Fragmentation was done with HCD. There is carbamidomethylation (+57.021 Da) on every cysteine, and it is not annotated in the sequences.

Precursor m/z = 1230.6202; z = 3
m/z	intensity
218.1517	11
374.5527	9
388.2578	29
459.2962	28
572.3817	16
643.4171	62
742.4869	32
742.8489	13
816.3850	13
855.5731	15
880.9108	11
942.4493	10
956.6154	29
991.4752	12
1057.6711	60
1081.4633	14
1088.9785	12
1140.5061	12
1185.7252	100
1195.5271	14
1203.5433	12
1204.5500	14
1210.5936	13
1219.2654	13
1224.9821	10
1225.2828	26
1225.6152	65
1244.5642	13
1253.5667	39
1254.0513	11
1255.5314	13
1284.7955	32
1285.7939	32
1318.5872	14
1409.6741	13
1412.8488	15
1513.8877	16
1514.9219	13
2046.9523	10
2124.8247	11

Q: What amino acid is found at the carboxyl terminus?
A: K, lysine.

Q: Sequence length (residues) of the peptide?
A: Residue count: 34.

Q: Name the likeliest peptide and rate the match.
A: GM[Oxidation]KPHDIFEANDLFENGNMTQVQTTLVALAGLAK
Confidence: 0.99

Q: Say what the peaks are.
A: 218.15 y2; 388.26 y4; 459.30 y5; 572.38 y6; 643.42 y7; 742.49 y8; 742.85 b13^2; 816.39 b14^2; 855.57 y9; 880.91 b15^2; 942.45 b8; 956.62 y10; 1057.67 y11; 1088.98 b19^2; 1185.73 y12; 1203.54 b21^2; 1244.56 b22-NH3^2; 1284.80 y13; 1285.79 y13 M+1; 1412.85 y14; 1513.89 y15

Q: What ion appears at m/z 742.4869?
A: Ion y8 is the peak at m/z 742.4869: the last 8 residues (VALAGLAK), charge 1+.

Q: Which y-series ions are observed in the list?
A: y2, y4, y5, y6, y7, y8, y9, y10, y11, y12, y13, y14 and y15.

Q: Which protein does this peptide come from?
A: Calponin-3 (CNN3, Q15417), residues 97 to 130.

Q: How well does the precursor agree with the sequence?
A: We calculate m/z 1230.6149, so the error is +4.3 ppm.